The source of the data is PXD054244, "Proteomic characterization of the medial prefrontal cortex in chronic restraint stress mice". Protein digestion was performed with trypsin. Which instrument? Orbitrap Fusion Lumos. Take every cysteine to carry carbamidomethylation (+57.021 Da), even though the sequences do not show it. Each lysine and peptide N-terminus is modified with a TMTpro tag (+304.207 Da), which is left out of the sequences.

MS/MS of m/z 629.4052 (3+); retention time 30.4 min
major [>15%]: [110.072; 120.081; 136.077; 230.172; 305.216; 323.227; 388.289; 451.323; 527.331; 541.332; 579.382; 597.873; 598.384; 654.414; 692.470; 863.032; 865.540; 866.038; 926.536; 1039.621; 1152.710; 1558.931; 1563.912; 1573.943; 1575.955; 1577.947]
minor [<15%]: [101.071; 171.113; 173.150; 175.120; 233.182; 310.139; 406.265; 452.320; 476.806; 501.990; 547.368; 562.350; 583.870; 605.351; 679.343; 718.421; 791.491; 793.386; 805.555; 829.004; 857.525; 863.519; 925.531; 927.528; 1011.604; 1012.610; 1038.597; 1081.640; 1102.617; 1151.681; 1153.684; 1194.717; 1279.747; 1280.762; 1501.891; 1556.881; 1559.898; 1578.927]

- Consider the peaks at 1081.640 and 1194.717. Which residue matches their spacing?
  Peak-to-peak difference 113.077; matches leucine or isoleucine (L/I), residue mass 113.084.

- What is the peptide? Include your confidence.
  1. TKNELLQK (almost certain)

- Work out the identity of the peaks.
  451.323 y1, 579.382 y2, 692.470 y3, 805.555 y4, 406.265 b1, 476.806 b3++, 1081.640 b4, 541.332 b4++, 1194.717 b5, 597.873 b5++, 654.414 b6++, 562.350 y2-NH3, 101.071 Imm-Q, 305.216 cleaved tag

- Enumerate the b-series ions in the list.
  b1, b3, b4, b5 and b6.

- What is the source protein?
  Mediator of RNA polymerase II transcription subunit 9 (Med9, Q8VCS6), residues 123 to 130.